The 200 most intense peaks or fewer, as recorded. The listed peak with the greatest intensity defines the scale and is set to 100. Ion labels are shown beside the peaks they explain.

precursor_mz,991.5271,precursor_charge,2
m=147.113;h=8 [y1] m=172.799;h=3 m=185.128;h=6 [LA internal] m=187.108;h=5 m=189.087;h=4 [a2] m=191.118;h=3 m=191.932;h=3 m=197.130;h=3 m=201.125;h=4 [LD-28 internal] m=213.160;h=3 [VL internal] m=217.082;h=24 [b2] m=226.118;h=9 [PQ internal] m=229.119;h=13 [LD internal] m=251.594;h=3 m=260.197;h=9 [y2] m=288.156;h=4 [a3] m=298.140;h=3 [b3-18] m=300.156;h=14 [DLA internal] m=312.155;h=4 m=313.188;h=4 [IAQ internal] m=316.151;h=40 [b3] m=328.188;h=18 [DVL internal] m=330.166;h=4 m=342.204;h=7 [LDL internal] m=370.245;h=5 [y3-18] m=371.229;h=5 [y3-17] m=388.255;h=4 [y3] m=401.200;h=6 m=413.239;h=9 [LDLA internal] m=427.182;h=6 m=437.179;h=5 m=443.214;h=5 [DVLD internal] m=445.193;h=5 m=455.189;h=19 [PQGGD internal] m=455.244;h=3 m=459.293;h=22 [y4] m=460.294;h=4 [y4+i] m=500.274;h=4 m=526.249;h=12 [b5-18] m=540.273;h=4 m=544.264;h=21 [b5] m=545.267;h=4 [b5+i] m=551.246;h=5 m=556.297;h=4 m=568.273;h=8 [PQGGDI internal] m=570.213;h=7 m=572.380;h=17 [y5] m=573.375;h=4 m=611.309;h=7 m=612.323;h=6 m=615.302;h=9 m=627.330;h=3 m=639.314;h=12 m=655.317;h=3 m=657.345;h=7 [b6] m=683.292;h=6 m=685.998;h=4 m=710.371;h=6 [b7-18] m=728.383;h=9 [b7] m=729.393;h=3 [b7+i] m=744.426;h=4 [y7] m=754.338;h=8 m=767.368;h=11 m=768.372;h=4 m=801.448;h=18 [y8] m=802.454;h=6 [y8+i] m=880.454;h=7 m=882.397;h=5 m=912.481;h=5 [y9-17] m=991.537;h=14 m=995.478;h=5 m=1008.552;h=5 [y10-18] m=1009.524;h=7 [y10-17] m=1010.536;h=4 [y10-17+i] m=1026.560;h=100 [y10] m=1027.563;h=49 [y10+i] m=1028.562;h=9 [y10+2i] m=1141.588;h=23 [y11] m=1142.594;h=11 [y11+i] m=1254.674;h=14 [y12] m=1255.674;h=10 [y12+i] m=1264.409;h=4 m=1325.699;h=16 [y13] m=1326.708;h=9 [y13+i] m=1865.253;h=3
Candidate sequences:
1. TDVLDLAIDPQGGDIAQLK (0.99)
PTMs: none
Calculated monoisotopic mass: 1981.0368 Da
Precursor error: +1.4 ppm
Intensity explained: 76%
Cleavages seen: 14 of 18
Measured neutral mass: 1981.040 Da

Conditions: Protein cleavage by trypsin. Fragmentation: HCD; instrument: Q Exactive.